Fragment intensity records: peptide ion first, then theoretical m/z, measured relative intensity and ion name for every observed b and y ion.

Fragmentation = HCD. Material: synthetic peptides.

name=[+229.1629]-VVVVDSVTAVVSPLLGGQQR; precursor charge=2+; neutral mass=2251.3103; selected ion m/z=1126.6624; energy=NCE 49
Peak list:
175.119 / 15.0% "y1+"; 303.178 / 3.0% "y2+"; 329.239 / 100.0% "b1+"; 428.307 / 68.0% "b2+"; 431.236 / 1.0% "y3+";
488.258 / 2.0% "y4+"; 527.375 / 31.0% "b3+"; 545.279 / 4.0% "y5+"; 626.444 / 10.0% "b4+"; 658.363 / 3.0% "y6+";
741.471 / 21.0% "b5+"; 771.447 / 1.0% "y7+"; 828.503 / 11.0% "b6+"; 868.500 / 5.0% "y8+"; 927.571 / 2.0% "b7+";
955.532 / 3.0% "y9+"; 1028.619 / 2.0% "b8+"; 1054.600 / 2.0% "y10+"; 1224.706 / 2.0% "y12+"; 1325.754 / 2.0% "y13+";
1511.854 / 2.0% "y15+"

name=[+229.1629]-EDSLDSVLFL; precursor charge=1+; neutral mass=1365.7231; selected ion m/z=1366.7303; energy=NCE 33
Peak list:
279.170 / 2.1% "y2+"; 359.213 / 16.7% "b1+"; 474.240 / 57.3% "b2+"; 561.272 / 29.2% "b3+"; 674.356 / 21.9% "b4+";
693.382 / 1.0% "y6+"; 789.383 / 100.0% "b5+"; 876.415 / 74.0% "b6+"; 975.483 / 49.0% "b7+"; 1088.567 / 30.2% "b8+";
1235.636 / 5.2% "b9+"

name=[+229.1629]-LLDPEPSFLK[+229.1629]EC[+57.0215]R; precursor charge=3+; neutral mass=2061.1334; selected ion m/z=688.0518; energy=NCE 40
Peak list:
175.119 / 11.0% "y1+"; 335.150 / 22.0% "y2+"; 343.254 / 32.0% "b1+"; 456.338 / 18.0% "b2+"; 464.192 / 3.0% "y3+";
467.771 / 2.0% "y5++"; 541.305 / 3.0% "y6++"; 571.365 / 100.0% "b3+"; 584.821 / 2.0% "y7++"; 633.347 / 48.0% "y8++";
668.418 / 4.0% "b4+"; 697.869 / 3.0% "y9++"; 746.395 / 36.0% "y10++"; 797.461 / 17.0% "b5+"; 821.450 / 4.0% "y4+";
864.503 / 1.0% "b11++"; 934.534 / 4.0% "y5+"; 944.518 / 1.0% "b12++"; 981.545 / 2.0% "b7+"; 1081.603 / 4.0% "y6+";
1128.614 / 1.0% "b8+"; 1168.635 / 5.0% "y7+"; 1265.687 / 20.0% "y8+"; 1394.730 / 2.0% "y9+"; 1491.783 / 8.0% "y10+"

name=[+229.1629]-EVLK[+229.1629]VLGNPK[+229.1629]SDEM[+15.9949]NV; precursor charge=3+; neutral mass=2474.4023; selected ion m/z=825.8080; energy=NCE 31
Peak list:
232.129 / 5.1% "y2+"; 359.213 / 15.3% "b1+"; 379.165 / 5.1% "y3+"; 458.281 / 11.9% "b2+"; 464.815 / 35.6% "b4++";
508.207 / 3.4% "y4+"; 514.349 / 54.3% "b5++"; 570.891 / 78.0% "b6++"; 582.792 / 8.5% "y8++"; 599.402 / 25.4% "b7++";
656.424 / 100.0% "b8++"; 883.579 / 6.8% "b10++"; 927.095 / 5.1% "b11++"; 928.623 / 5.1% "b4+"; 953.029 / 5.1% "y13++";
984.608 / 11.9% "b12++"; 1009.571 / 5.1% "y14++"; 1049.130 / 8.5% "b13++"; 1059.106 / 6.8% "y15++"; 1140.776 / 5.1% "b6+";
1164.577 / 15.3% "y8+"; 1278.620 / 1.7% "y9+"; 1311.840 / 6.8% "b8+"; 1335.641 / 11.9% "y10+"; 1448.725 / 5.1% "y11+"

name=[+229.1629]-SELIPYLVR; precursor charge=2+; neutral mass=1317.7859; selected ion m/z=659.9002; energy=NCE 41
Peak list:
175.119 / 70.0% "y1+"; 274.187 / 5.0% "y2+"; 317.202 / 13.0% "b1+"; 387.271 / 4.0% "y3+"; 446.245 / 52.0% "b2+";
559.329 / 81.0% "b3+"; 647.388 / 34.0% "y5+"; 672.413 / 100.0% "b4+"; 760.472 / 7.0% "y6+"; 769.466 / 7.0% "b5+";
873.556 / 18.0% "y7+"; 932.529 / 18.0% "b6+"; 1002.598 / 7.0% "y8+"; 1045.613 / 4.0% "b7+"

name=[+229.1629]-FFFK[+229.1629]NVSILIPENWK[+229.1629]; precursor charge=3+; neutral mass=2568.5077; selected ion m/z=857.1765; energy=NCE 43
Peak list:
376.276 / 38.0% "y1+"; 377.239 / 15.0% "b1+"; 451.750 / 2.0% "y5++"; 514.820 / 7.0% "b4++"; 524.307 / 11.0% "b2+";
562.355 / 19.0% "y2+"; 571.842 / 30.0% "b5++"; 621.376 / 34.0% "y8++"; 664.892 / 100.0% "y9++"; 671.375 / 6.0% "b3+";
676.398 / 19.0% "y3+"; 721.434 / 23.0% "b8++"; 777.976 / 14.0% "b9++"; 805.441 / 10.0% "y4+"; 902.493 / 45.0% "y5+";
1015.577 / 4.0% "y6+"; 1028.633 / 1.0% "b4+"; 1128.661 / 2.0% "y7+"; 1142.676 / 4.0% "b5+"; 1241.745 / 1.0% "y8+";
1328.778 / 3.0% "y9+"

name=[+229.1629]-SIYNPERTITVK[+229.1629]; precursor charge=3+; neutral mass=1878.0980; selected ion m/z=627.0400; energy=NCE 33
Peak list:
317.202 / 31.1% "b1+"; 376.276 / 70.0% "y1+"; 430.286 / 33.3% "b2+"; 473.816 / 78.9% "y6++"; 475.344 / 42.2% "y2+";
545.298 / 68.9% "b7++"; 576.392 / 100.0% "y3+"; 586.864 / 31.1% "y8++"; 593.350 / 34.4% "b3+"; 595.822 / 17.8% "b8++";
643.885 / 16.7% "y9++"; 652.364 / 8.9% "b9++"; 689.476 / 32.2% "y4+"; 702.888 / 12.2% "b10++"; 707.393 / 85.5% "b4+";
725.417 / 34.4% "y10++"; 752.422 / 15.6% "b11++"; 781.959 / 18.9% "y11++"; 790.524 / 46.7% "y5+"; 933.488 / 22.2% "b6+"

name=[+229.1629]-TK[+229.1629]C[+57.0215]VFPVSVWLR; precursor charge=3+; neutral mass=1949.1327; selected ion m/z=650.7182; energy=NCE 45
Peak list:
175.119 / 98.9% "y1+"; 288.203 / 13.7% "y2+"; 331.218 / 15.8% "b1+"; 344.742 / 18.9% "b2++"; 424.757 / 75.8% "b3++";
474.282 / 77.9% "y3+"; 547.825 / 100.0% "b5++"; 573.351 / 10.5% "y4+"; 596.352 / 14.7% "b6++"; 645.886 / 23.2% "b7++";
660.383 / 27.4% "y5+"; 688.476 / 7.4% "b2+"; 689.402 / 14.7% "b8++"; 759.451 / 18.9% "y6+"; 810.468 / 3.2% "y11++";
848.506 / 11.6% "b3+"; 856.504 / 63.1% "y7+"; 947.575 / 12.6% "b4+"; 1003.572 / 23.2% "y8+"; 1094.643 / 13.7% "b5+";
1102.641 / 10.5% "y9+"; 1262.671 / 10.5% "y10+"; 1290.764 / 1.1% "b7+"; 1377.797 / 2.1% "b8+"

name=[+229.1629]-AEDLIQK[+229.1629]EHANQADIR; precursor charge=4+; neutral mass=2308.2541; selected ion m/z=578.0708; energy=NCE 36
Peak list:
175.119 / 15.0% "y1+"; 288.203 / 100.0% "y2+"; 301.207 / 2.0% "b1+"; 403.230 / 3.0% "y3+"; 430.250 / 3.0% "b2+";
462.736 / 2.0% "y8++"; 474.267 / 4.0% "y4+"; 508.293 / 11.0% "b9+++"; 531.972 / 6.0% "b10+++"; 545.277 / 32.0% "b3+";
551.307 / 1.0% "y12+++"; 569.986 / 9.0% "b11+++"; 589.002 / 2.0% "y13+++"; 602.326 / 5.0% "y5+"; 612.672 / 7.0% "b12+++";
628.884 / 15.0% "b7++"; 636.351 / 3.0% "b13+++"; 658.361 / 32.0% "b4+"; 670.359 / 1.0% "y15+++"; 674.693 / 26.0% "b14+++";
693.406 / 35.0% "b8++"; 705.886 / 4.0% "y10++"; 712.388 / 1.0% "b15+++"; 716.369 / 15.0% "y6+"; 761.935 / 9.0% "b9++";
769.915 / 5.0% "y11++"; 771.445 / 9.0% "b5+"; 787.406 / 16.0% "y7+"; 797.454 / 3.0% "b10++"; 826.458 / 2.0% "y12++";
854.475 / 2.0% "b11++"; 899.504 / 2.0% "b6+"; 924.465 / 5.0% "y8+"; 1053.507 / 2.0% "y9+"